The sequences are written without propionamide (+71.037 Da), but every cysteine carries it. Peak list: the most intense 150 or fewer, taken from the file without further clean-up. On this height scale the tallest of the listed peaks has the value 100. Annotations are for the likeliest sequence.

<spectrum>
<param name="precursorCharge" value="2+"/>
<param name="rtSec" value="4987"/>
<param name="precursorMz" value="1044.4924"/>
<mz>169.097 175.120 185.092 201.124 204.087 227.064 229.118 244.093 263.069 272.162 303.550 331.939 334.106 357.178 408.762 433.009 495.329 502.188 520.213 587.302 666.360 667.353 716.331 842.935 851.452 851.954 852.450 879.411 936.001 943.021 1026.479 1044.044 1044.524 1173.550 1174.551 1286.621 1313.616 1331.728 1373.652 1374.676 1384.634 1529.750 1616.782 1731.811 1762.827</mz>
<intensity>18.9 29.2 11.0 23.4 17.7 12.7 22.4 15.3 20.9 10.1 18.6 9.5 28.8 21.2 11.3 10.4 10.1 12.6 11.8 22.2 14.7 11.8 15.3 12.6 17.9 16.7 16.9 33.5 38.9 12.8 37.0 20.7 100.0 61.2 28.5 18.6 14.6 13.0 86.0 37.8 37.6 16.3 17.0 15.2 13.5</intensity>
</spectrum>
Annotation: 175.120 is y1+ | 587.302 is y4+ | 879.411 is y6+ | 1026.479 is y7+ | 1173.550 is y8+ | 1286.621 is y9+ | 1373.652 is y10+ | 1529.750 is y12+ | 1616.782 is y13+ | 1731.811 is y14+ | 229.118 is b2+ | 357.178 is b3+ | 201.124 is a2+ | 244.093 is internal QD | 1174.551 is y8+ 13C
Peptide: DLQDSGVSIFFYEFQHR
Conf.: almost certain, 99%
Modified residues: none; Calculated mass: 2086.9749 Da; Mass error: -2.2 ppm; Explained intensity: 43%; Backbone bonds with an ion: 11 of 16; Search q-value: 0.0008; From protein: Carboxylic ester hydrolase (CES3, F1MI11)

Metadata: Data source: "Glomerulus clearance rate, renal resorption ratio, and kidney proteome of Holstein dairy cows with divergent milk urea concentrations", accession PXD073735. The sample was prepared from Bos taurus. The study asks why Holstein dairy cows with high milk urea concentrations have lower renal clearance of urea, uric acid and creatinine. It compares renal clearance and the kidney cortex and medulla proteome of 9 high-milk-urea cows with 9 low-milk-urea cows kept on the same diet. The sample: strain: German Holstein; material: kidney cortex and medulla; medium: total mixed ration, 15% crude protein. Cleavage enzyme: trypsin. Instrument | Q Exactive HF.